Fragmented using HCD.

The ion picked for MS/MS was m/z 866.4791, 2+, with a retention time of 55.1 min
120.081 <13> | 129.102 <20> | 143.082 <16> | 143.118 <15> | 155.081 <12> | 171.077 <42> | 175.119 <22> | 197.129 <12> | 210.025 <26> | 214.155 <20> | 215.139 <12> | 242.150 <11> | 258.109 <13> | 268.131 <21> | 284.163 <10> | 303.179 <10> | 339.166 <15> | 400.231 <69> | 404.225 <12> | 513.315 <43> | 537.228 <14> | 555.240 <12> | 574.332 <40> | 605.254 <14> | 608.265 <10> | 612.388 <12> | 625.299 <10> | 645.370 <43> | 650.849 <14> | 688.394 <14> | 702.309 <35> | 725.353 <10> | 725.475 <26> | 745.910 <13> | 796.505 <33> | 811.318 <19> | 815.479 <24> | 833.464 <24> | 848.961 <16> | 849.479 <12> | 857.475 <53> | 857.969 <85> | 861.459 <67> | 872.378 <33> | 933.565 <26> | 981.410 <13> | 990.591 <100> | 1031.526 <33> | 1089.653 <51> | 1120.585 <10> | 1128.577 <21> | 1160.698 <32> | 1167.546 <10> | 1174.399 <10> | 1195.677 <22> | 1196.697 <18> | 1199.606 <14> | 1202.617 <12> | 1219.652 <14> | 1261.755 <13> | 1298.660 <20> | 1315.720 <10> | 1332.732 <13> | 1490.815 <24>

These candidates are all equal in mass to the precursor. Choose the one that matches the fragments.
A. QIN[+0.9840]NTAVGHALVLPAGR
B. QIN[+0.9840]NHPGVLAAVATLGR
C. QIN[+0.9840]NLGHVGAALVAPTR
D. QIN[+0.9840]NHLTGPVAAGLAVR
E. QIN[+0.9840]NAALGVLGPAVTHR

A - QIN[+0.9840]NTAVGHALVLPAGR. Matched b and y ions: 19 for A, 6 for B, 6 for C, 6 for D and 6 for E.

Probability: 0.85
Other contenders: QINN[+0.9840]TAVGHALVLPAGR (0.15)
Matched peaks (first sequence):
175.119  y1
214.155  a2
242.150  b2
303.179  y3
339.166  b3-18
400.231  y4
513.315  y5
555.240  b5-17
612.388  y6
625.299  b6-18
688.394  y14^2+
725.353  b7-17
725.475  y7
745.910  y15^2+
796.505  y8
857.475  parent-18^2+
857.969  parent-17^2+
933.565  y9
990.591  y10
1089.653  y11
1120.585  b11
1160.698  y12
1202.617  b12-17
1219.652  b12
1261.755  y13
1315.720  b13-17
1332.732  b13
1490.815  y15